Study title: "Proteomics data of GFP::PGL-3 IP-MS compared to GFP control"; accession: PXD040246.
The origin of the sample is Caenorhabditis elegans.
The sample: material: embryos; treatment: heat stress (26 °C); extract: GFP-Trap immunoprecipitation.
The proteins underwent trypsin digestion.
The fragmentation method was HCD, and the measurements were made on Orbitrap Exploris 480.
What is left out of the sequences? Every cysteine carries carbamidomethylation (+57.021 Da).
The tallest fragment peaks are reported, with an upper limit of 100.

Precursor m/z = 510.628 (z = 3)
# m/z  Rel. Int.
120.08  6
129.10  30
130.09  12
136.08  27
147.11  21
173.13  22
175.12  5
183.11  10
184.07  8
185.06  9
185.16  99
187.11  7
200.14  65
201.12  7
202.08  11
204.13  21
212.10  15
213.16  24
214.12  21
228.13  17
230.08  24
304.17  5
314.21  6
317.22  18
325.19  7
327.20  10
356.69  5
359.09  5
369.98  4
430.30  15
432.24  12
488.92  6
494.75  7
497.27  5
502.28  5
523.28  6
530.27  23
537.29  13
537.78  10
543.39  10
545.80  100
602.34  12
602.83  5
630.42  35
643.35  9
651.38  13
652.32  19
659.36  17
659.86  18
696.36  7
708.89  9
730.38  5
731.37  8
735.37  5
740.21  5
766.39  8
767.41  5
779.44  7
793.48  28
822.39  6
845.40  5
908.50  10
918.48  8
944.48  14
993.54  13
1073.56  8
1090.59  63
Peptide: LVNLPNLDKYNVK
Certainty: 0.99
Modifications: none
Formula: C70H116N18O20
Calculated mass: 1528.8613 Da
Backbone bonds with an ion: 9 of 12
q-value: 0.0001
Organism: Caenorhabditis elegans
Observed mass: 1528.862 Da
Stretches of unproven order: D8-K9, Y10-V12
Labelled peaks: {"y1-H2O": 129.10, "y1-NH3": 130.09, "Imm-Y": 136.08, "y1": 147.11, "a2": 185.16, "internal-NL-CO": 200.14, "internal-PN": 212.10, "b2": 213.16, "internal-VN": 214.12, "internal-NL": 228.13, "internal-NLP": 325.19, "b3": 327.20, "y8^2": 497.27, "y4": 523.28, "y9-NH3^2": 537.29, "y9^2": 545.80, "y10^2": 602.34, "b6": 651.38, "y11^2": 659.36, "y11^2 13C": 659.86, "y12^2": 708.89, "internal-PNLDKY": 731.37, "y6": 766.39, "y8": 993.54, "y9-NH3": 1073.56, "y9": 1090.59}